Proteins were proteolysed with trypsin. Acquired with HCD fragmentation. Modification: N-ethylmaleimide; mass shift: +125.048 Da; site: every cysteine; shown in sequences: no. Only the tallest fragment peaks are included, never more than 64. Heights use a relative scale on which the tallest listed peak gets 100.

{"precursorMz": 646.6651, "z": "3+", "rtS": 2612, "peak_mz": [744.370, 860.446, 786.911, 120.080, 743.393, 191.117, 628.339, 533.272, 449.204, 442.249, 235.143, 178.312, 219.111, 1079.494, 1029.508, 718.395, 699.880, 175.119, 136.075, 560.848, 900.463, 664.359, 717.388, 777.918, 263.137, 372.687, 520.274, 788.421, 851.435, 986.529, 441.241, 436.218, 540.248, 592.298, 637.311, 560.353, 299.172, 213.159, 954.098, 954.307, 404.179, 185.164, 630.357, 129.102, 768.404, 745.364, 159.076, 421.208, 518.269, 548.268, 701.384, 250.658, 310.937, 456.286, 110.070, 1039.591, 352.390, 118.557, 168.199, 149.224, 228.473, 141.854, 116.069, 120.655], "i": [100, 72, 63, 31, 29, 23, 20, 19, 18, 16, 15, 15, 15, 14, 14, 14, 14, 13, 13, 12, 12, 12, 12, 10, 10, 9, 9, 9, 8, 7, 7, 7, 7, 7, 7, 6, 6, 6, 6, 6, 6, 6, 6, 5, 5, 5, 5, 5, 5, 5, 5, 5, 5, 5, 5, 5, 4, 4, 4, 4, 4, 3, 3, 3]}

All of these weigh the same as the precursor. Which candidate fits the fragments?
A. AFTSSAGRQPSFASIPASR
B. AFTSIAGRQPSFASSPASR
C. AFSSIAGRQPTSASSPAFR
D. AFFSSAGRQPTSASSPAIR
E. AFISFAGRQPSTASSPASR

AFFSSAGRQPTSASSPAIR, listed as D. For the b and y ions, the match counts are 5 for A, 4 for B, 3 for C, 13 for D and 3 for E.

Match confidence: 0.99
Annotated peaks: imm(F) = 120.080; internal-SA = 159.076; y1 = 175.119; a2 = 191.117; b2 = 219.111; y4 = 456.286; b5 = 540.248; y6 = 630.357; y13²⁺ = 664.359; y14²⁺ = 699.880; y7 = 701.384; y15²⁺ = 743.393; y16-H2O²⁺ = 777.918; y16²⁺ = 786.911; y8 = 788.421; y17-H2O²⁺ = 851.435; y17²⁺ = 860.446; y10 = 986.529